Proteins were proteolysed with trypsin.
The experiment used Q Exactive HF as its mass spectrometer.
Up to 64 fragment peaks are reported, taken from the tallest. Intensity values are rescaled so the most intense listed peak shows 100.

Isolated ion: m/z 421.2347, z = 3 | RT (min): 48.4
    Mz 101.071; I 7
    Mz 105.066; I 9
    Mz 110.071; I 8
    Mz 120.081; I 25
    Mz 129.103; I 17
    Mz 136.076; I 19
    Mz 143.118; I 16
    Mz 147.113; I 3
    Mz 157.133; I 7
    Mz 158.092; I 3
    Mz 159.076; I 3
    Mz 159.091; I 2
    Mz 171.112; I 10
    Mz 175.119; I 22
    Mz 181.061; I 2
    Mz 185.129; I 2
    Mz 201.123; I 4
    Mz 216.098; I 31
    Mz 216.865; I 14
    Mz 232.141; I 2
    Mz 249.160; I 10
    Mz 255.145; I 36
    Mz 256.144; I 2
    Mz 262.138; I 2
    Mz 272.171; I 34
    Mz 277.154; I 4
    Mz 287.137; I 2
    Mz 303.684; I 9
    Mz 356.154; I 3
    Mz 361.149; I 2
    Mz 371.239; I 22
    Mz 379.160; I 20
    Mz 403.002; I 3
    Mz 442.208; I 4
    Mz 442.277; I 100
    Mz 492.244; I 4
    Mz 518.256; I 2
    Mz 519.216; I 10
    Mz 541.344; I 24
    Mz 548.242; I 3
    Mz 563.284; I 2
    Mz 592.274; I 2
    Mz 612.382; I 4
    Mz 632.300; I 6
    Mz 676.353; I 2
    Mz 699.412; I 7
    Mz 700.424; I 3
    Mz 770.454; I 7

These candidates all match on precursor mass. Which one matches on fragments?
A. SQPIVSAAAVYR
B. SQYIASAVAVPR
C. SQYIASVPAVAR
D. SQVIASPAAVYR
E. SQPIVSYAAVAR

B; SQYIASAVAVPR.

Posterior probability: 99%
Peaks accounted for:
101.071 → Q immonium
136.076 → Y immonium
143.118 → internal AV-CO
157.133 → internal IA-CO
158.092 → y1-NH3+
159.076 → internal AS
171.112 → internal AV
175.119 → y1+
185.129 → internal IA
216.098 → b2+
249.160 → internal YI-CO
255.145 → y2-NH3+
272.171 → y2+
277.154 → internal YI
361.149 → b3-H2O+
371.239 → y3+
379.160 → b3+
442.277 → y4+
492.244 → b4+
541.344 → y5+
563.284 → b5+
612.382 → y6+
632.300 → b6-H2O+
699.412 → y7+
770.454 → y8+